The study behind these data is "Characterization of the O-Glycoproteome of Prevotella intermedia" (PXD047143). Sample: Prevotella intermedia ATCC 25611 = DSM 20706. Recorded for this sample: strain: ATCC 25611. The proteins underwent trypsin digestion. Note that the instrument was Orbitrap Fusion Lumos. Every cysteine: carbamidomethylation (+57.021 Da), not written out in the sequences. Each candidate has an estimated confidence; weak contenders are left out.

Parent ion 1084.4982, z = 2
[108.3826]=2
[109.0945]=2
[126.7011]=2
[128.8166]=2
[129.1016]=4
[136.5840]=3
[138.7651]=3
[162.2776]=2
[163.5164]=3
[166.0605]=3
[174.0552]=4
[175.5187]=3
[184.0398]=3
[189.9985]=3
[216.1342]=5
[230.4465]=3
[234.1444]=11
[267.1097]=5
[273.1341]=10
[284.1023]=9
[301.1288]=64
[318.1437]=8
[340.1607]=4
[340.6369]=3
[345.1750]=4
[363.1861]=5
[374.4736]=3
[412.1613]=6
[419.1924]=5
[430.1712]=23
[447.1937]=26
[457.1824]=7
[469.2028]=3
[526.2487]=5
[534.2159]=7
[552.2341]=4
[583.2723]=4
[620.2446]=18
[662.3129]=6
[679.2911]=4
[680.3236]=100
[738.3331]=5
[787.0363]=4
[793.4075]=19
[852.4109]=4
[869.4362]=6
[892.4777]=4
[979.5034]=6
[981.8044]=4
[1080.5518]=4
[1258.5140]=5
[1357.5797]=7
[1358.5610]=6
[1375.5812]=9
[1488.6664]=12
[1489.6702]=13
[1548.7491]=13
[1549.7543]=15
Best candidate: YHEW[Trp->Kynurenin]PQNETSVIPGYESK
Reliability: 90%
Close rivals: none
Mods: oxidation to kynurenine on W4
Chemical formula: C97H138N24O33
Bonds covered: 12 of 17
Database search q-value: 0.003
Observed mass: 2166.982 Da
Residues the ladder does not order: Y1-H2, P5-E8, S17-K18
Labelled peaks: {"y6": 680.32, "b2": 301.13, "b3": 430.17, "y7": 793.41, "b4": 620.24, "y14 13C": 1549.75, "b12 13C": 1489.67, "y14": 1548.75, "b12": 1488.67, "y2": 234.14, "a2": 273.13, "b11": 1375.58, "internal PGY": 318.14, "internal HEW[Trp->Kynurenin]": 457.18, "internal PGYES": 534.22, "b11-H2O": 1357.58, "y9": 979.50, "b3-H2O": 412.16, "b11-NH3": 1358.56, "y3": 363.19, "b10-H2O": 1258.51, "y4": 526.25, "internal HE": 267.11, "y2-H2O": 216.13, "y10": 1080.55, "y5": 583.27, "y3-H2O": 345.18, "y1-H2O": 129.10, "y8": 892.48, "b11-H2O(2+)": 679.29, "internal PQN": 340.16, "internal PQNE": 469.20}